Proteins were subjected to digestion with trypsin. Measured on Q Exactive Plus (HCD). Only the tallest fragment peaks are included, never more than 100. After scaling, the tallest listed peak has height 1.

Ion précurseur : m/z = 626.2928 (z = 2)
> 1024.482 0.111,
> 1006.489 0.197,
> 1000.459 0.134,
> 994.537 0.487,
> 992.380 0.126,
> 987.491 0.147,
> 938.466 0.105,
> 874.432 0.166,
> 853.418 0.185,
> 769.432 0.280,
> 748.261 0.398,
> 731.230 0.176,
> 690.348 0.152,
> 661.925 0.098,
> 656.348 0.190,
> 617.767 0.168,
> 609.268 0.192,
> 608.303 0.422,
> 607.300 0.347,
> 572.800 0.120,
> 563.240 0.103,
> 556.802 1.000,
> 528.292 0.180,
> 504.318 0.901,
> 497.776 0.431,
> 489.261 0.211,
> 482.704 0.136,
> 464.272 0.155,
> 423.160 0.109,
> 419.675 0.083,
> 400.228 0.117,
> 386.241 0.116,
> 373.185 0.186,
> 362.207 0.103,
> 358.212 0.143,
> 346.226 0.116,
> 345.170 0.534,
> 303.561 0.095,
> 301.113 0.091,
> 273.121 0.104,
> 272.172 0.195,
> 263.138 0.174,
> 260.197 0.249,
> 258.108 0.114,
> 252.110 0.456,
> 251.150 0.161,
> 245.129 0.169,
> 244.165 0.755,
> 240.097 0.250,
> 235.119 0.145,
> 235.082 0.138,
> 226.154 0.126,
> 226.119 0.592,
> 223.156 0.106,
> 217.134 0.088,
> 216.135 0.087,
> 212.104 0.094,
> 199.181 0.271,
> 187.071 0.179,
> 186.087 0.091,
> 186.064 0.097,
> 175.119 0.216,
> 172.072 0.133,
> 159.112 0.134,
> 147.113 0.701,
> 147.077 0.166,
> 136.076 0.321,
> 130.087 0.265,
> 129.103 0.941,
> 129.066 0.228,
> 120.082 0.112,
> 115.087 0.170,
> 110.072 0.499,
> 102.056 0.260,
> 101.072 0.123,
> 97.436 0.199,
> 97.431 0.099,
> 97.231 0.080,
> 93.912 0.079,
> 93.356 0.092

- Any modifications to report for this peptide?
  None.

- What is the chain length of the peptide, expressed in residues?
  It contains 10 residues.

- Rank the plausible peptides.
  NHDEHDPFLK, 98%

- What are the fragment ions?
  imm. E at 102.056, imm. H at 110.072, imm. F at 120.082, y1-H2O at 129.103, y1-NH3 at 130.087, y1 at 147.113, b2-NH3 at 235.082, b2 at 252.110, y2 at 260.197, internal-PFL at 358.212, b7²⁺ at 423.160, y4 at 504.318, precursor-NH3²⁺ at 617.767, b6-NH3 at 731.230, b6 at 748.261, b8 at 992.380, y8 at 1000.459